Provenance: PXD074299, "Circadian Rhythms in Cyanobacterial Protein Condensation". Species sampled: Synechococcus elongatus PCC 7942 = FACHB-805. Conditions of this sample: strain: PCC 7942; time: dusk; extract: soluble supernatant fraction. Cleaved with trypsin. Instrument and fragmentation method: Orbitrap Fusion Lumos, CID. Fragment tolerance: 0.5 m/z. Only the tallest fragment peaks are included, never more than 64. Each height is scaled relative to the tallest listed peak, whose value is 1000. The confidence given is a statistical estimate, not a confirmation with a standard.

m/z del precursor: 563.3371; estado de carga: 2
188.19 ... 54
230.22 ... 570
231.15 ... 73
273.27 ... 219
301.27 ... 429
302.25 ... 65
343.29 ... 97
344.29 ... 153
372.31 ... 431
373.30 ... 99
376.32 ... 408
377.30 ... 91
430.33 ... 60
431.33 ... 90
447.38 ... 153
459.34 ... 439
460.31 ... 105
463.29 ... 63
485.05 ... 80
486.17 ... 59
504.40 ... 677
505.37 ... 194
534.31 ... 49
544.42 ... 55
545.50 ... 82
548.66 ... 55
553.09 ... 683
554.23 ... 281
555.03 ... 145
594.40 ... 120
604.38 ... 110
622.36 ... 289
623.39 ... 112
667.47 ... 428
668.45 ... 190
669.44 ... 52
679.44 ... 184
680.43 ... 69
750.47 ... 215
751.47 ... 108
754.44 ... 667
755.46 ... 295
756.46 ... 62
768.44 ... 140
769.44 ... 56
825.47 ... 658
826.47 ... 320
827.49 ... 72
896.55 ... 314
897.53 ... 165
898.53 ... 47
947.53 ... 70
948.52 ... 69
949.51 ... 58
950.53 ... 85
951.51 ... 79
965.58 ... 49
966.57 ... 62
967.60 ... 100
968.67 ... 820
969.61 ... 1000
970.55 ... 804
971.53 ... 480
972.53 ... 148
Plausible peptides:
#1 [+229.1629]-AASYGAK[+229.1629] [0.99]
Molecular formula: C45[13C]8H86N10[15N]2O14
Monoisotopic mass: 1124.6596 Da
Explained intensity: 51%
Backbone bonds with an ion: 6 of 6
Measured neutral mass: 1124.660 Da
Peak assignments:
y1: 376.32
y2: 447.38
y3: 504.40
y4: 667.47
y5: 754.44
y6: 825.47
b1: 301.27
b2: 372.31
b3: 459.34
b4: 622.36
b5: 679.44
b6: 750.47
y2-NH3: 430.33
b4-H2O: 604.38
a1: 273.27
a2: 344.29
a3: 431.33
a4: 594.40
b2 isotope: 373.30
y1 isotope: 377.30
b3 isotope: 460.31
y3 isotope: 505.37
b4 isotope: 623.39
y4 isotope: 668.45
b5 isotope: 680.43
b6 isotope: 751.47
y5 isotope: 755.46
y6 isotope: 826.47